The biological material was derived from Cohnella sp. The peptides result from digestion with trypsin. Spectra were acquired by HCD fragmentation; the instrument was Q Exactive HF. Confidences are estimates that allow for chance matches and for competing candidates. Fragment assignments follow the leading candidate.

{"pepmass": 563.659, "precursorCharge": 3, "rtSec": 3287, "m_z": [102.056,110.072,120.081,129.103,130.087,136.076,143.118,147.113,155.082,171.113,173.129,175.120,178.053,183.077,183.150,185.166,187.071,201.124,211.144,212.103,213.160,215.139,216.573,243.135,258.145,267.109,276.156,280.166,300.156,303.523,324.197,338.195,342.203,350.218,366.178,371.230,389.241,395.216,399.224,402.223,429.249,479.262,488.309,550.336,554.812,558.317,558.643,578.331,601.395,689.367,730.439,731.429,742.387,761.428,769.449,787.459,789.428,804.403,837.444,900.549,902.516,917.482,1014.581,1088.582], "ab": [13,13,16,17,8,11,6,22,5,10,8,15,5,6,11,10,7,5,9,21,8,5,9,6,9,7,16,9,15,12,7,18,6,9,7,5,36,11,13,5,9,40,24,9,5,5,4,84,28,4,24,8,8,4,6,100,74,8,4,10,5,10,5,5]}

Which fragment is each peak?
147.11 y1 +K | 276.16 y2 +E | 389.24 y3 +L | 488.31 y4 +V | 601.40 y5 +L | 730.44 y6 +E | 787.46 y7 +G | 900.55 y8 +I | 1014.58 y9 +N | 213.16 b2 +VL | 350.22 b3 +H | 479.26 b4 +E | 578.33 b5 +V | 338.20 b6^2 +P | 789.43 b7 +N | 395.22 b7^2 | 902.52 b8 +I | 1088.58 b10 +GE | 129.10 y1-18 | 130.09 y1-17 | 258.15 y2-18 | 371.23 y3-18 | 769.45 y7-18 | 185.17 a2 | 550.34 a5 | 761.43 a7 | 143.12 IG-28 internal | 171.11 IG internal | 187.07 GE internal | 212.10 PN internal | 215.14 EL-28 internal | 243.14 EL internal | 267.11 HE internal | 300.16 IGE internal | 342.20 ELV internal | 366.18 HEV internal | 399.22 GELV internal | 102.06 E immonium | 110.07 H immonium

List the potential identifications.
VLHEVPNIGELVLEK
Match probability: 0.99

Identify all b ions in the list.
b2, b3, b4, b5, b6, b7, b8 and b10.

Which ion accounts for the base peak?
Ion y7 is the peak at m/z 787.459: the last 7 residues (GELVLEK), charge 1+.

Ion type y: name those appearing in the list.
y1, y2, y3, y4, y5, y6, y7, y8 and y9.

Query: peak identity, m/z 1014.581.
The peak at m/z 1014.581 is assigned to y9, which represents the last 9 residues (NIGELVLEK), charge 1+.